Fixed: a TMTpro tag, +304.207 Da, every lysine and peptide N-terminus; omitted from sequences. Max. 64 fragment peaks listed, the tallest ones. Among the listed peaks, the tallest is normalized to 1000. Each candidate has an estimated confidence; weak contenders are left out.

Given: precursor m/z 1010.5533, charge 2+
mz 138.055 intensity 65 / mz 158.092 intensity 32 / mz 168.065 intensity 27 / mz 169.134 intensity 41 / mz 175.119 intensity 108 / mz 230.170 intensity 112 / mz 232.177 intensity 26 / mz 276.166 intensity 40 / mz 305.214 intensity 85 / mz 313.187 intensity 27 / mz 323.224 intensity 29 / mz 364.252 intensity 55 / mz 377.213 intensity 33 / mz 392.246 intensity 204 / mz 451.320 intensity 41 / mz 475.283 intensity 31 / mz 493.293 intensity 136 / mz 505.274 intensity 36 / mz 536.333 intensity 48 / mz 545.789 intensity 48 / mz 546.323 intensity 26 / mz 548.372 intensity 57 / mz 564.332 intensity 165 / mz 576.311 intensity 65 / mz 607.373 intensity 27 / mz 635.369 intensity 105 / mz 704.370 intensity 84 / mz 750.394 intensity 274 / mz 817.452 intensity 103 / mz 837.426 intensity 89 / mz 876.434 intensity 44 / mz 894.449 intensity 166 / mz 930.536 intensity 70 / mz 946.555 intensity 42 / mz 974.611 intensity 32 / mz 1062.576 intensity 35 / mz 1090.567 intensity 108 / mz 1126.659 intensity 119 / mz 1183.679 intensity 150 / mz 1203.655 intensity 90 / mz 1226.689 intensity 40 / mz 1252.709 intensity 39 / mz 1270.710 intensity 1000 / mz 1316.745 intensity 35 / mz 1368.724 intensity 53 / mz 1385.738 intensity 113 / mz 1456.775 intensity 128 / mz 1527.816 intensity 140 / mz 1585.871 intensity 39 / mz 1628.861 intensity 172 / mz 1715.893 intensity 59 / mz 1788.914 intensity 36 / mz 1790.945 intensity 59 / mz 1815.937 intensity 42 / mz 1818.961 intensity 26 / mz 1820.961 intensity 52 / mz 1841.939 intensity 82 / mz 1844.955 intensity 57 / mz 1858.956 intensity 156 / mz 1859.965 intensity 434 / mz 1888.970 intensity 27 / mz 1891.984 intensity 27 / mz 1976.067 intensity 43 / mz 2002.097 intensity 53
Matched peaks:
mz,ion
158.092,y1-NH3
175.119,y1
276.166,y2
305.214,intact tag
313.187,internal LQA
364.252,a1
377.213,y3
392.246,b1
475.283,b2-H2O
493.293,b2
505.274,y4
536.333,a3
546.323,b3-H2O
564.332,b3
576.311,y5
607.373,a4
635.369,b4
704.370,y6
750.394,b5
817.452,y7
837.426,b6
876.434,b7-H2O
894.449,b7
930.536,y8
1062.576,a9
1090.567,b9
1126.659,y10
1183.679,y11
1203.655,b10
1252.709,y12-H2O
1270.710,y12
1316.745,b11
1385.738,y13
1456.775,y14
1527.816,y15
1628.861,y16
Likeliest peptide: STAADSGPVLLQAQTTR
Probability: 99%
Not ruled out: nothing close
Modifications: only the fixed ones; Molecular formula: C79[13C]7H147N23[15N]2O30; Monoisotopic mass: 2019.0921 Da; Intensity explained: 70%; Protein: Transducin beta-like protein 3 (Tbl3, Q8C4J7); Location: 459-475; Organism: Mus musculus; Observed mass: 2019.092 Da

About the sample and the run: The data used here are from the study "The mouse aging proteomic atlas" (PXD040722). Organism of origin: Mus musculus. Conditions of this sample: strain: C57BL/6J; genotype: wild type; mixed in run: ages 6, 15, 24 and 30 months. Enzyme used for proteolysis: trypsin. Analysis was carried out on Orbitrap Fusion Lumos.